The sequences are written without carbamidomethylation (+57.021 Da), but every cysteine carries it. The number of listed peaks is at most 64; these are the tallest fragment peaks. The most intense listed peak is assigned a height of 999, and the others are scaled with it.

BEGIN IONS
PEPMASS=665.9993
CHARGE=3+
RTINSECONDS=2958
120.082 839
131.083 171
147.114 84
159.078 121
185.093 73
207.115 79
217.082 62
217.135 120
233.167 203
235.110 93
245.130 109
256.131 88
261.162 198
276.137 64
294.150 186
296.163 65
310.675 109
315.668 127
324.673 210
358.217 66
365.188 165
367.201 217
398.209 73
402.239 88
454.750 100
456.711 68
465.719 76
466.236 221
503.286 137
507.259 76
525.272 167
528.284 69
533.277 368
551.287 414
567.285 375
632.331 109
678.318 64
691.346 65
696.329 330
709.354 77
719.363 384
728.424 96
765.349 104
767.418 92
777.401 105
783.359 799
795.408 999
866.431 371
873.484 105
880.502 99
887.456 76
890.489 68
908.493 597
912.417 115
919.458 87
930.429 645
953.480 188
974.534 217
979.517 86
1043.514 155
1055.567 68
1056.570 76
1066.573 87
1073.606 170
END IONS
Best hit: SAPPTAPSPFLFSETTAM[Oxidation]K
Certainty: 0.99
Alternative assignments: none found
PTMs: oxidation on M18
Elemental formula: C90H138N20O29S
Protein match: Tumor necrosis factor alpha-induced protein 3 (TNFAIP3, P21580)
Species: Homo sapiens
Measured neutral mass: 1994.976 Da
Identified fragments: 147.114 (y1) | 294.150 (y2) | 365.188 (y3) | 466.236 (y4) | 567.285 (y5) | 696.329 (y6) | 783.359 (y7) | 930.429 (y8) | 465.719 (y8²⁺) | 1043.514 (y9) | 919.458 (y17²⁺) | 159.078 (b2) | 256.131 (b3) | 525.272 (b6) | 709.354 (b8) | 953.480 (b10) | 1066.573 (b11) | 276.137 (y2-H2O) | 402.239 (y4-CH4SO) | 503.286 (y5-CH4SO) | 632.331 (y6-CH4SO) | 678.318 (y6-H2O) | 719.363 (y7-CH4SO) | 765.349 (y7-H2O) | 866.431 (y8-CH4SO) | 912.417 (y8-H2O) | 456.711 (y8-H2O²⁺) | 979.517 (y9-CH4SO) | 887.456 (y17-CH4SO²⁺) | 507.259 (b6-H2O) | 691.346 (b8-H2O) | 131.083 (a2) | 185.093 (internal PS) | 207.115 (internal FS-CO) | 217.082 (internal SE) | 217.135 (internal PF-CO) | 233.167 (internal FL-CO) | 235.110 (internal FS) | 245.130 (internal PF) | 261.162 (internal FL) | 296.163 (internal PPT) | 358.217 (internal PFL) | 367.201 (internal APPT) | 551.287 (internal PPTAPS) | 120.082 (imm. F)

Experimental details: Species of origin: Homo sapiens. Note that fragmentation was by HCD.